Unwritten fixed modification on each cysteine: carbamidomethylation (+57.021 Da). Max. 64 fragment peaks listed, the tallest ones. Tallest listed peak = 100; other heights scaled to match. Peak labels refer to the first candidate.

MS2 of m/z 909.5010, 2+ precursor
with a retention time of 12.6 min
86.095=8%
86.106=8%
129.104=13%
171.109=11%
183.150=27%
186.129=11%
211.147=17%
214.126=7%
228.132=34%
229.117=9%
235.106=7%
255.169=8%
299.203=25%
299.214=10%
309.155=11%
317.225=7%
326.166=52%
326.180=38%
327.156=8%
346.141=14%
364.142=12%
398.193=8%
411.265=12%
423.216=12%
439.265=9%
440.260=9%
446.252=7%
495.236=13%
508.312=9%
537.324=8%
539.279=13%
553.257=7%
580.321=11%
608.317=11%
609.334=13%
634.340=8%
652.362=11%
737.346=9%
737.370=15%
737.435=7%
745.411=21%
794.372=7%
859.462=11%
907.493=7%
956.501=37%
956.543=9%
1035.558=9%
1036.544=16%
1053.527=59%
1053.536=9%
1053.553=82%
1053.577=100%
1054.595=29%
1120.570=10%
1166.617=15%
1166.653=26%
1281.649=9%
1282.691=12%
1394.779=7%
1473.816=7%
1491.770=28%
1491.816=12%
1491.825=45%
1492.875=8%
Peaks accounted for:
446.25,y4
745.41,y6 +WL
859.46,y7 +N
956.50,y8 +P
1053.58,y9 +P
1166.65,y10 +L
1394.78,y12 +LD
1491.83,y13 +P
171.11,b2 +IG
228.13,b3 +G
652.36,b7
1035.56,y9-H2O
1036.54,y9-NH3
1473.82,y13-H2O
634.34,b7-H2O
309.16,int. PPN
326.17,int. PLD
608.32,int. PPNWL
86.10,immonium L/I
Peptide matches: {"IGGVPLDLPPNWLEGLK": 0.98}
Formula: C86H136N20O23; Precursor error: -11.7 ppm; Matched intensity: 39%; Bonds covered: 10 of 16; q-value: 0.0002; Source protein: NADH-quinone oxidoreductase subunit D (nuoD, O25853); Position in protein: 173-189

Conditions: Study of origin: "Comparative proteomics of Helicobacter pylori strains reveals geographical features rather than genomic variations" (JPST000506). Recorded for this sample: organism: Helicobacter pylori. Peptides were generated by digestion with trypsin.